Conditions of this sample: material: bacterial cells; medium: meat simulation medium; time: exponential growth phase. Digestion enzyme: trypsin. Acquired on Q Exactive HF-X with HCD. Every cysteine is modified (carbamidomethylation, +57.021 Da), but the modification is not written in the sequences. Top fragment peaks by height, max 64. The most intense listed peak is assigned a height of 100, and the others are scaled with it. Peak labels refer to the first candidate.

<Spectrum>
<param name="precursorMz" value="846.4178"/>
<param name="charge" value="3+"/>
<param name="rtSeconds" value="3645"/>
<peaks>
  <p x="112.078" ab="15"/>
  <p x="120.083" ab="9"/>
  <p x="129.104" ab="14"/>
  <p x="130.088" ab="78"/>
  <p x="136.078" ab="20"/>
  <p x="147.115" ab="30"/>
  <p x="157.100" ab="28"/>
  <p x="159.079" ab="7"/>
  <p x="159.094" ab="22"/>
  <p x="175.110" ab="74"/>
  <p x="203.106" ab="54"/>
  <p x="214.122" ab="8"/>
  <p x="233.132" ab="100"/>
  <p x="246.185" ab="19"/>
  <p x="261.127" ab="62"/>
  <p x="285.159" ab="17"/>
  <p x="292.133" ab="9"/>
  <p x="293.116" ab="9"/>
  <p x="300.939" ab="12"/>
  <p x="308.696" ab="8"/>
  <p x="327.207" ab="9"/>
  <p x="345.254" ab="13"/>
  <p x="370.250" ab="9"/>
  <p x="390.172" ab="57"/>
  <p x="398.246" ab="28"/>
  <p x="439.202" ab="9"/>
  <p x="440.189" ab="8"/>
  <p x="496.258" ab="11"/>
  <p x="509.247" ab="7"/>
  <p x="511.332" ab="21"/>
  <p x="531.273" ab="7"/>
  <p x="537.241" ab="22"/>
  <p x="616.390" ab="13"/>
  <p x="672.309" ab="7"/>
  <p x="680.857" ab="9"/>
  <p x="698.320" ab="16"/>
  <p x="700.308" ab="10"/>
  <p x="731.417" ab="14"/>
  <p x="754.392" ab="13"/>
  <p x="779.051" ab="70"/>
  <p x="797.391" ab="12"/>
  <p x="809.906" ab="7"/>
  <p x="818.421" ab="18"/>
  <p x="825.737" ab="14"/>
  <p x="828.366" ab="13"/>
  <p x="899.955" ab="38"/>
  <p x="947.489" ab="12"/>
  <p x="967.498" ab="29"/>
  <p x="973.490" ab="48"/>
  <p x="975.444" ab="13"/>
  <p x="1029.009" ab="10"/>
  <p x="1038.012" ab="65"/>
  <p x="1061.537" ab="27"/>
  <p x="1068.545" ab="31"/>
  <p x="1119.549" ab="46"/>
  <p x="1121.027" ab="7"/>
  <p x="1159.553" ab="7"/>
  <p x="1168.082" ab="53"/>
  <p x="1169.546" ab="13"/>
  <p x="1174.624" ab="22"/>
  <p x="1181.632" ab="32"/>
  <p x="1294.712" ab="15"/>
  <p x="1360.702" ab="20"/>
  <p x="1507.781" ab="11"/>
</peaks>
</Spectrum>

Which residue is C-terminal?
K (lysine).

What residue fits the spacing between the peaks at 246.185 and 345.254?
The observed gap, 99.069, agrees with the residue mass of valine (V), 99.068.

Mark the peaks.
  147.12 y1 +K
  246.19 y2 +V
  345.25 y3 +V
  616.39 y5 +RD
  308.70 y5++
  731.42 y6 +D
  947.49 y8 +TD
  1061.54 y9 +N
  531.27 y9++
  1174.62 y10 +L
  1360.70 y11 +W
  680.86 y11++
  1507.78 y12 +F
  754.39 y12++
  818.42 y13++ +Q
  899.96 y14++ +Y
  973.49 y15++ +F
  1038.01 y16++ +E
  1119.55 y17++ +Y
  1168.08 y18++ +P
  779.05 y18+++
  203.11 b2 +TT
  129.10 y1-H2O
  130.09 y1-NH3
  809.91 y13-NH3++
  1029.01 y16-H2O++
  1159.55 y18-NH3++
  175.11 a2
  233.13 internal PY-CO
  261.13 internal PY
  292.13 internal YQ
  293.12 internal YE
  390.17 internal PYE
  439.20 internal FYQ
  440.19 internal YEF
  537.24 internal PYEF
  700.31 internal PYEFY
  828.37 internal PYEFYQ
  120.08 imm. F
  136.08 imm. Y
  159.09 imm. W

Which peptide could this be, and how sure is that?
1. TTPYEFYQFWLNTDDRDVVK, 99%
Probably mixed in: AAAALILTGLVSDGYTR (2+), giving b3 214.12, b4 285.16, b5 398.25, y4 496.26, b6 511.33, y6 698.32, y7 797.39, y9 967.50, y10 1068.55, y11 1181.63, y12 1294.71